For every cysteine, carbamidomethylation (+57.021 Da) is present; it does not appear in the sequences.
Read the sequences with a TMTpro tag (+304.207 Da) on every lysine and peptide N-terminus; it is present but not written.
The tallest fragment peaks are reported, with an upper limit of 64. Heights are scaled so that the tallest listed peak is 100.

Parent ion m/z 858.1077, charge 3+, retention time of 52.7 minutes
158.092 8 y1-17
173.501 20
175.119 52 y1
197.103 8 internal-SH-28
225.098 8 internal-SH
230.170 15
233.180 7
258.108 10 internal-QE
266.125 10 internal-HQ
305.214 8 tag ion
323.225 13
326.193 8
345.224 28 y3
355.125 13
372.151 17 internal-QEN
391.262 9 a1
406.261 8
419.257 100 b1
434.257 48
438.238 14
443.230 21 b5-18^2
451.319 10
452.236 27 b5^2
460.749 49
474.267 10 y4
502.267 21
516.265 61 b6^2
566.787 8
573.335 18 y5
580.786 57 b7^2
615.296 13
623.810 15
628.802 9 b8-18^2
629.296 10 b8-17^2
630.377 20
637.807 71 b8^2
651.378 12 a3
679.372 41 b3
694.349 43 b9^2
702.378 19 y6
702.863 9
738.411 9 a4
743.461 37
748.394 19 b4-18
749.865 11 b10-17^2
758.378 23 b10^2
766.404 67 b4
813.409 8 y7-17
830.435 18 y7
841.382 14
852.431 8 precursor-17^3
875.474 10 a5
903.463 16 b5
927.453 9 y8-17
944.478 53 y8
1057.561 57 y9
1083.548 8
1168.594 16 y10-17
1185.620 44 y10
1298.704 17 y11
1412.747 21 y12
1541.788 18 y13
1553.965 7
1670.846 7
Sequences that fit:
  NPYSHQENLQLNQEVEAVR, confident, 99%
Theoretical neutral mass: 2571.3002 Da | Bond coverage: 16 of 18 | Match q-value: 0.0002 | Protein match: N-acetyltaurine hydrolase (Pter, Q63530) | Protein positions: 63-81 | Protein's organism: Rattus norvegicus | Precursor neutral mass: 2571.301 Da

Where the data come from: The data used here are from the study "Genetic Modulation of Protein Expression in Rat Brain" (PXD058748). Species: Rattus norvegicus. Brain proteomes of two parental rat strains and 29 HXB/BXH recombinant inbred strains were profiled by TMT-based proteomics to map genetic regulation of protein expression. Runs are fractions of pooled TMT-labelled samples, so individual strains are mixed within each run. Cleavage enzyme: trypsin. Peptides were fragmented with HCD and the spectra were recorded on Orbitrap Fusion.